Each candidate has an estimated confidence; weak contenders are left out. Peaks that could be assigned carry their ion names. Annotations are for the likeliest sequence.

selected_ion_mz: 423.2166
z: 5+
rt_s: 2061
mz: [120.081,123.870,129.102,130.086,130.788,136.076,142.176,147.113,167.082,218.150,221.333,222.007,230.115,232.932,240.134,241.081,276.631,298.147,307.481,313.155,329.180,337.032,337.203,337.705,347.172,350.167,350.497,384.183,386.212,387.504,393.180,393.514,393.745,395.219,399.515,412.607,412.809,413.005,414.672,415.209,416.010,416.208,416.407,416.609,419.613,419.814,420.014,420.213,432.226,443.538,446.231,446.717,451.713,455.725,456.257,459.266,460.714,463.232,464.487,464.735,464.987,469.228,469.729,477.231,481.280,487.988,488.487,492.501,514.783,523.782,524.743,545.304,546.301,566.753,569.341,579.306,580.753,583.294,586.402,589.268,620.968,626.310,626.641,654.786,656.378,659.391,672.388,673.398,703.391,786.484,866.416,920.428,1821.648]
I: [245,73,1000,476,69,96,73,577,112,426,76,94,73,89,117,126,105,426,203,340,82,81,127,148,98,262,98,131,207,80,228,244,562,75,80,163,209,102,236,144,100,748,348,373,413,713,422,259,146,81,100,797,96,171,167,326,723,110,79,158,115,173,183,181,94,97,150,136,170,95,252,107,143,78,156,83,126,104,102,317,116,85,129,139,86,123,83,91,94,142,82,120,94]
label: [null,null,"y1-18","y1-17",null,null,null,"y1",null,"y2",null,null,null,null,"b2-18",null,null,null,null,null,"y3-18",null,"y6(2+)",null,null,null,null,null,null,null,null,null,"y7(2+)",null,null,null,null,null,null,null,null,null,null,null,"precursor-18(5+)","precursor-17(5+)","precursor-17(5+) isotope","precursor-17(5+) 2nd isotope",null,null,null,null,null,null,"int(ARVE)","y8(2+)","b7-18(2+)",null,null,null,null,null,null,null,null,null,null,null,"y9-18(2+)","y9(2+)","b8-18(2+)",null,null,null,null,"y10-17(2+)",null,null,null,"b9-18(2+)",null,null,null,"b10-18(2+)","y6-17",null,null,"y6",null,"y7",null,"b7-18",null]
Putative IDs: {"EKEEREHQEMLARVEAK": "very likely, 90%"}
PTMs: none
Molecular formula: C87H146N28O31S
Calculated mass: 2111.0430 Da
Error: +1.7 ppm
Backbone bonds with an ion: 6 of 16
Taxon: Trichoplusia ni
Precursor neutral mass: 2111.047 Da
Stretches of unproven order: E1-Q8, A12-E15

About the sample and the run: Taxon: Trichoplusia ni. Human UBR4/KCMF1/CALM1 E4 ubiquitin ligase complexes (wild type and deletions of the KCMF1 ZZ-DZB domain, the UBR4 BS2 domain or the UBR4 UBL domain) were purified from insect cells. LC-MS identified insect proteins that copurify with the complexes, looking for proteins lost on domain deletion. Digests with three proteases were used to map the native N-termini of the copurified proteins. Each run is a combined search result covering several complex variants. The sample: strain: High Five cells; material: purified recombinant human UBR4/KCMF1/CALM1 complex with copurified insect proteins; extract: HisTrap affinity and size-exclusion purification. Enzyme used for proteolysis: trypsin. MS/MS on Orbitrap Exploris 480, fragmentation by HCD.